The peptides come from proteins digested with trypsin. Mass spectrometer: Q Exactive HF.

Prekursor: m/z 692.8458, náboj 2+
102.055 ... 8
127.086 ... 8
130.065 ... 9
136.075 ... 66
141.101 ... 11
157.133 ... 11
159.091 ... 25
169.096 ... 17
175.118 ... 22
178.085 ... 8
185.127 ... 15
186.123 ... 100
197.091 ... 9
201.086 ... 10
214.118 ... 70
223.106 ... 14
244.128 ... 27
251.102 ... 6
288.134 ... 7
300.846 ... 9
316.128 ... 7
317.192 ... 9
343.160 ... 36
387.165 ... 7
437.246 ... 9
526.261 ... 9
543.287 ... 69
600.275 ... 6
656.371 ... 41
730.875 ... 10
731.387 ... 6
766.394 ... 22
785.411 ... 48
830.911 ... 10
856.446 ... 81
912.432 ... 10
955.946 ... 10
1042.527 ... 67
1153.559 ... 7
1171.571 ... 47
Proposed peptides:
- NVEWAELPEAAR | 0.99
PTMs: none
Mass error: -0.9 ppm
Intensity explained: 71%
Bonds covered: 8 of 11
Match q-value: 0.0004
Annotated peaks: 102.055 Imm-E, 159.091 Imm-W, 175.118 y1+, 186.123 a2+, 197.091 b2-NH3+, 201.086 int(AE), 214.118 b2+, 288.134 int(EW-CO), 316.128 int(EW), 317.192 y3+, 343.160 b3+, 387.165 int(EWA), 526.261 y5-NH3+, 543.287 y5+, 600.275 b5+, 656.371 y6+, 785.411 y7+, 856.446 y8+, 1042.527 y9+, 1153.559 y10-H2O+, 1171.571 y10+